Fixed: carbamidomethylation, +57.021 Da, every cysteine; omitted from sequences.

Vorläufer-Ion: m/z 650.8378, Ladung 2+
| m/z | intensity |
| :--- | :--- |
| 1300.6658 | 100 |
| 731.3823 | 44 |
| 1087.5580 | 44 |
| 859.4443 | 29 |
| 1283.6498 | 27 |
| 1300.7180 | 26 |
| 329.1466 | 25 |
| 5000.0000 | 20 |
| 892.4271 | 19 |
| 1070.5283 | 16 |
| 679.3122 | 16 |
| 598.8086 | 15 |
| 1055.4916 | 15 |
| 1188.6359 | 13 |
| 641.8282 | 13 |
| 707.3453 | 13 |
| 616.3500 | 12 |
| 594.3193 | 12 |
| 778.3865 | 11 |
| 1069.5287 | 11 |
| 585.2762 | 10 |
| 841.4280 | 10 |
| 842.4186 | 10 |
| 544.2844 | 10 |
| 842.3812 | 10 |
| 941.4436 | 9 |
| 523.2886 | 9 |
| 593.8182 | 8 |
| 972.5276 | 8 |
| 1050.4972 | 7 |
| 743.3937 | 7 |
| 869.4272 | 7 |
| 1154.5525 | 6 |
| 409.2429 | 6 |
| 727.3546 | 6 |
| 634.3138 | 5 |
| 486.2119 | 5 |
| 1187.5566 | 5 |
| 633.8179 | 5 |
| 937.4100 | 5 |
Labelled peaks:
409.2429  y3
523.2886  y4
594.3193  y5
731.3823  y6
859.4443  y7
972.5276  y8
1087.5580  y9
544.2844  y9(2+)
593.8182  y10(2+)
329.1466  b3
707.3453  b6
778.3865  b7
892.4271  b8
1055.4916  b9
1154.5525  b10
842.4186  y7-NH3
1069.5287  y9-H2O
1070.5283  y9-NH3
641.8282  parent-H2O(2+)
1300.6658  parent
486.2119  HANY internal
Sequence: NVDLQHANYVK
Match confidence: confident, 99%
Modifications: none
Theoretical neutral mass: 1299.6571 Da
Precursor mass error: +3.0 ppm
Intensity explained: 65%

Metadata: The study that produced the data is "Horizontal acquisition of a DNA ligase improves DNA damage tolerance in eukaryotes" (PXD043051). The sample analysed here came from Adineta vaga. Sample details: material: whole animal soluble protein extract. Digest: trypsin. Spectrometer: timsTOF Pro.